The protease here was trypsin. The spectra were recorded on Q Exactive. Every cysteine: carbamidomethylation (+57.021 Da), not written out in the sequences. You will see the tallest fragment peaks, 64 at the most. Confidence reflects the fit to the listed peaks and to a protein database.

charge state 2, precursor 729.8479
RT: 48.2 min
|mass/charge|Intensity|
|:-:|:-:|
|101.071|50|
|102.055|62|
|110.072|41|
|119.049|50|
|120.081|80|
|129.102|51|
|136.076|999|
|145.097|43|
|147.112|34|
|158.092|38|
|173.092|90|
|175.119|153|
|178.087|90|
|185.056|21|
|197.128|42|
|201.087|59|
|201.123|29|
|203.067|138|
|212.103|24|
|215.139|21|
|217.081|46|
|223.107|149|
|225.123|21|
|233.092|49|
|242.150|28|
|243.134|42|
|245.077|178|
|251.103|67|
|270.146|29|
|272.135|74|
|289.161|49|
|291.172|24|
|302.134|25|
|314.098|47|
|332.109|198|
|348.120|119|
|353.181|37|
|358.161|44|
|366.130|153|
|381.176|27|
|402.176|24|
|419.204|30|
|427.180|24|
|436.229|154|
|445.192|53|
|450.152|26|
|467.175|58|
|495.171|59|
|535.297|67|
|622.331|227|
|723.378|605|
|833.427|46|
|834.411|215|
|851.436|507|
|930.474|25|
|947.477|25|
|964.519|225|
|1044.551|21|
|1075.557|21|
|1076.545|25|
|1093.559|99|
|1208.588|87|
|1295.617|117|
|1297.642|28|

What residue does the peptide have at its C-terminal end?
Arginine (R)

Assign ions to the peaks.
y1 at 175.119; y2 at 289.161; y3 at 436.229; y4 at 535.297; y5 at 622.331; y6 at 723.378; y7 at 851.436; y8 at 964.519; y9 at 1093.559; y10 at 1208.588; y11 at 1295.617; b2 at 251.103; b3 at 366.130; b4 at 495.171; y1-NH3 at 158.092; y2-NH3 at 272.135; y3-NH3 at 419.204; y7-H2O at 833.427; y7-NH3 at 834.411; y9-H2O at 1075.557; y9-NH3 at 1076.545; b2-H2O at 233.092; b3-H2O at 348.120; a2 at 223.107; a4 at 467.175; int. SD-H2O at 185.056; int. SD at 203.067; int. EL-CO at 215.139; int. DE-CO at 217.081; int. EL-H2O at 225.123; int. LQ at 242.150; int. EL at 243.134; int. DE at 245.077; int. SDE-H2O at 314.098; int. SDE at 332.109; int. DEL at 358.161; int. SDEL at 445.192; Q immonium at 101.071; E immonium at 102.055; F immonium at 120.081; Y immonium at 136.076

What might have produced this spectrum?
YSDELQTSVFNR [0.99]

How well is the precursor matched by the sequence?
The calculated m/z is 729.8466, so the error is +1.8 ppm.

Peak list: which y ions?
y1, y2, y3, y4, y5, y6, y7, y8, y9, y10 and y11.

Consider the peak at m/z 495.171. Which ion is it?
Identity of m/z 495.171: b4 - the first 4 residues (YSDE), charge 1+.